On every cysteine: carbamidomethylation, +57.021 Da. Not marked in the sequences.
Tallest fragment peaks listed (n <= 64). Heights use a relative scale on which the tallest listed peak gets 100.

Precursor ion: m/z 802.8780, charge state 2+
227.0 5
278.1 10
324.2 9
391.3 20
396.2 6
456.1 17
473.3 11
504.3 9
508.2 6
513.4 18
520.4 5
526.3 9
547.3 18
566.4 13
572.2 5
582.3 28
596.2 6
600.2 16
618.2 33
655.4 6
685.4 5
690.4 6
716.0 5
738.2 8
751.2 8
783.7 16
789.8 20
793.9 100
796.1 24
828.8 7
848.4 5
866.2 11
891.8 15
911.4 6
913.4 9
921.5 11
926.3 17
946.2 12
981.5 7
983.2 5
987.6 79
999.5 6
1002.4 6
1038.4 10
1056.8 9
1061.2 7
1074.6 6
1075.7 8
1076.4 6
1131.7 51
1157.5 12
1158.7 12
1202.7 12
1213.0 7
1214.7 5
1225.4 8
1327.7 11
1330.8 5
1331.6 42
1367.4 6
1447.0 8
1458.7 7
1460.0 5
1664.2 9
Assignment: TGIMAGSPCPIEIMK
Probability correct: 0.99
Precursor error: -22.3 ppm; Share of listed intensity explained: 46%; Bonds covered: 9 of 14; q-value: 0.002; From protein: AMP binding domains-containing protein (dnm_037090, A0A975GNE0); Observed mass: 1603.741 Da; Residues the ladder does not order: T1-G2, I3-M4, P8-I11
Explained peaks:
ion	m/z
y2	278.1
y3	391.3
b5-H2O	456.1
b6-H2O	513.4
y4	520.4
y10^2	566.4
b7-H2O	600.2
b7	618.2
precursor-H2O^2	793.9
y8	987.6
y9	1074.6
y10	1131.7
y11	1202.7
b12	1214.7
b13	1327.7
y13	1447.0
b14	1458.7

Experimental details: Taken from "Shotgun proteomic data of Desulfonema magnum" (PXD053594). Sample organism: Desulfonema magnum str. Montpellier. Recorded for this sample: material: cells; medium: phenylacetate; extract: whole-cell lysate, in-solution tryptic digest (shotgun). The peptides result from digestion with trypsin. Recorded on Bruker Daltonics amaZon series. Expect fragment mass errors of up to 0.5 m/z.